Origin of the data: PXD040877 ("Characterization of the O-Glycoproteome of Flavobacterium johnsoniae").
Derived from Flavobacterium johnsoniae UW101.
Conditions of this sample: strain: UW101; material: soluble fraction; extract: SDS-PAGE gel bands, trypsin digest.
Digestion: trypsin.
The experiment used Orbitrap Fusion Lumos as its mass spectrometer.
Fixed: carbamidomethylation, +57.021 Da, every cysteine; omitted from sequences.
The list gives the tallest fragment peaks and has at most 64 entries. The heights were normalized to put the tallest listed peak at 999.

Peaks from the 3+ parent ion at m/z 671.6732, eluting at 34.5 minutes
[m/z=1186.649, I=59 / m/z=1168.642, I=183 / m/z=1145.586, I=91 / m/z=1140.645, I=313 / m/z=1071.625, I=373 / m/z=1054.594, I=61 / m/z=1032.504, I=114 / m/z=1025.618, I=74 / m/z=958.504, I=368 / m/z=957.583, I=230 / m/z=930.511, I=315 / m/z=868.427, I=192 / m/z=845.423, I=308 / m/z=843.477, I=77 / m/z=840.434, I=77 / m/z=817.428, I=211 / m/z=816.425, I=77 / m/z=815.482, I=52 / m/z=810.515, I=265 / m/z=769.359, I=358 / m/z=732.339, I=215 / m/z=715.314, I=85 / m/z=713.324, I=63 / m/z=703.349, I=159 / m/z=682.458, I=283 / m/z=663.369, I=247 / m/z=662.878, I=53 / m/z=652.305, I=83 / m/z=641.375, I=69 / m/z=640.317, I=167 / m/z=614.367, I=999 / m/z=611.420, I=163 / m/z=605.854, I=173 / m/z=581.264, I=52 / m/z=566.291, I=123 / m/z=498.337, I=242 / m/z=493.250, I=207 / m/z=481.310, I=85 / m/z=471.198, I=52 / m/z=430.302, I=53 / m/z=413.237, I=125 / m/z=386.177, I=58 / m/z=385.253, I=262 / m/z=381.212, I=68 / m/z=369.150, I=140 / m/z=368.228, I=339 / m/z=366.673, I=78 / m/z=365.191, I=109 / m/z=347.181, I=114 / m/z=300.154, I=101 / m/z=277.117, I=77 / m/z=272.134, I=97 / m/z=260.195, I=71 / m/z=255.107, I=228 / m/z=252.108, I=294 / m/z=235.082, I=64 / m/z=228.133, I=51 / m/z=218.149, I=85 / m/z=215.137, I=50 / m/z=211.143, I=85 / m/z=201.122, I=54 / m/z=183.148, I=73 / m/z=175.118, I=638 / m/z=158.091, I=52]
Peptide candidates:
1. HNLQFEVLTDLHNAYAK (0.99)
Modified residues: none; Precursor mass error: -6.9 ppm; Bond coverage: 12 of 16; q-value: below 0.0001; Source protein: thioredoxin-dependent peroxiredoxin (Fjoh_2484, A5FH06); Protein positions: 126-142; Organism: Flavobacterium johnsoniae; Order taken from the database: H1-N2, T9-D10, N13-A14, A16-K17
Annotated peaks:
[m/z=1186.649, I=59 (?) / m/z=1168.642, I=183 (?) / m/z=1145.586, I=91 (y10) / m/z=1140.645, I=313 (?) / m/z=1071.625, I=373 (?) / m/z=1054.594, I=61 (?) / m/z=1032.504, I=114 (y9) / m/z=1025.618, I=74 (?) / m/z=958.504, I=368 (?) / m/z=957.583, I=230 (?) / m/z=930.511, I=315 (?) / m/z=868.427, I=192 (b7) / m/z=845.423, I=308 (?) / m/z=843.477, I=77 (?) / m/z=840.434, I=77 (a7) / m/z=817.428, I=211 (?) / m/z=816.425, I=77 (y7) / m/z=815.482, I=52 (?) / m/z=810.515, I=265 (?) / m/z=769.359, I=358 (b6) / m/z=732.339, I=215 (?) / m/z=715.314, I=85 (?) / m/z=713.324, I=63 (?) / m/z=703.349, I=159 (y6) / m/z=682.458, I=283 (?) / m/z=663.369, I=247 (?) / m/z=662.878, I=53 (?) / m/z=652.305, I=83 (?) / m/z=641.375, I=69 (?) / m/z=640.317, I=167 (b5) / m/z=614.367, I=999 (?) / m/z=611.420, I=163 (?) / m/z=605.854, I=173 (?) / m/z=581.264, I=52 (?) / m/z=566.291, I=123 (y5) / m/z=498.337, I=242 (?) / m/z=493.250, I=207 (b4) / m/z=481.310, I=85 (?) / m/z=471.198, I=52 (?) / m/z=430.302, I=53 (?) / m/z=413.237, I=125 (?) / m/z=386.177, I=58 (?) / m/z=385.253, I=262 (?) / m/z=381.212, I=68 (y3) / m/z=369.150, I=140 (?) / m/z=368.228, I=339 (?) / m/z=366.673, I=78 (?) / m/z=365.191, I=109 (b3) / m/z=347.181, I=114 (b3-H2O) / m/z=300.154, I=101 (?) / m/z=277.117, I=77 (?) / m/z=272.134, I=97 (?) / m/z=260.195, I=71 (?) / m/z=255.107, I=228 (?) / m/z=252.108, I=294 (b2) / m/z=235.082, I=64 (b2-NH3) / m/z=228.133, I=51 (?) / m/z=218.149, I=85 (y2) / m/z=215.137, I=50 (?) / m/z=211.143, I=85 (?) / m/z=201.122, I=54 (y2-NH3) / m/z=183.148, I=73 (?) / m/z=175.118, I=638 (?) / m/z=158.091, I=52 (?)]
Apparently also in the isolation window: DRNFQAILPLR, charge 2, m/z 671.88; its peaks: 175.118 -> y1; 272.134 -> b2; 385.253 -> y3; 386.177 -> b3; 498.337 -> y4; 611.420 -> y5; 682.458 -> y6; 732.339 -> b6; 810.515 -> y7; 845.423 -> b7; 957.583 -> y8; 958.504 -> b8; 1071.625 -> y9; 1168.642 -> b10